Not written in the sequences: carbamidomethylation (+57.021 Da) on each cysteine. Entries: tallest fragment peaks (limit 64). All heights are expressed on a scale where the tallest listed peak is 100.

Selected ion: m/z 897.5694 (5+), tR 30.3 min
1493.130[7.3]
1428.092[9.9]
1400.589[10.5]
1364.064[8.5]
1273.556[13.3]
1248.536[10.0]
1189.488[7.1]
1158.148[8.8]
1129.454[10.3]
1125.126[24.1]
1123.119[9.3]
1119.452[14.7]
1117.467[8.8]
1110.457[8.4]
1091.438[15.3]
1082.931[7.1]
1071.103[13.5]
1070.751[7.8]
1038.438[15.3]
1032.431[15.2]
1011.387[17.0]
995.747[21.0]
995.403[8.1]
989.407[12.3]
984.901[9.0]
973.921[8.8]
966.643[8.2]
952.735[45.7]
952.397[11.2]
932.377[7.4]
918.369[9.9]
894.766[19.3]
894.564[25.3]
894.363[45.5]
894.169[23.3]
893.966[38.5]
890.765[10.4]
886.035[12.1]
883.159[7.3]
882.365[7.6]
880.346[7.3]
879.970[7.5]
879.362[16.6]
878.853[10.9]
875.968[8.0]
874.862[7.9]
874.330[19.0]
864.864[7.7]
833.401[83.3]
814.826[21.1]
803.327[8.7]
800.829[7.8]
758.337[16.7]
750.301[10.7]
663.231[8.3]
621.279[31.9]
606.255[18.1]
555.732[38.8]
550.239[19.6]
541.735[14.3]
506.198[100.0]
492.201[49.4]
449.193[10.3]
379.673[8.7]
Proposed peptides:
#1 RCECGPGGHVTCQEGAACGPHEECRLEDGVQACHATGCGR with an M+1 precursor (0.90)
Mods: only the fixed ones
Formula: C172H272N64O64S7
Monoisotopic mass: 4481.8042 Da
Intensity explained: 67%
Bonds covered: 21 of 39
Taxon: Homo sapiens
Order not fixed by the main ion series: R1-G5, P6-G8, C12-Q13, G15-A16, G19-E22, C24-E27, G29-V30, G37-R40
Ion assignments: 379.673 y7++ | 449.193 y4 | 506.198 b9++ | 550.239 y5 | 555.732 b10++ | 606.255 b11++ | 621.279 y6 | 663.231 b5 | 750.301 b13++ | 758.337 y7 | 803.327 b22+++ | 814.826 b14++ | 874.330 b8 | 878.853 b16++ | 879.362 b16++ isotope | 886.035 y23+++ | 893.966 precursor-NH3^5 | 894.169 precursor-NH3^5 isotope | 894.363 precursor-NH3^5 2nd isotope | 894.564 precursor-NH3^5 3rd isotope | 918.369 y8 | 952.397 y26+++ | 952.735 y26+++ isotope | 973.921 y17++ | 989.407 y9 | 995.403 y27+++ | 1011.387 b9 | 1032.431 b27+++ | 1038.438 y18++ | 1070.751 b28+++ | 1091.438 y29+++ | 1110.457 b10 | 1117.467 y10 | 1125.126 y30+++ | 1158.148 y31+++ | 1248.536 y22++ | 1273.556 y12 | 1364.064 y24++ | 1428.092 y26++

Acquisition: The origin of the sample is Homo sapiens. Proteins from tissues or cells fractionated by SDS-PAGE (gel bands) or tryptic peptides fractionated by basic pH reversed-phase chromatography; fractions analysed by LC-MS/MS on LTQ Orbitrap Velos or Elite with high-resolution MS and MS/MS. Experimental condition: clinical group: histologically normal; time: fetal; material: gut; extract: basic reversed-phase peptide fractionation; method: basic reversed-phase fractionation, LTQ Orbitrap Elite; fraction: 22. The proteins had been digested by trypsin. Note that fragmentation was by HCD.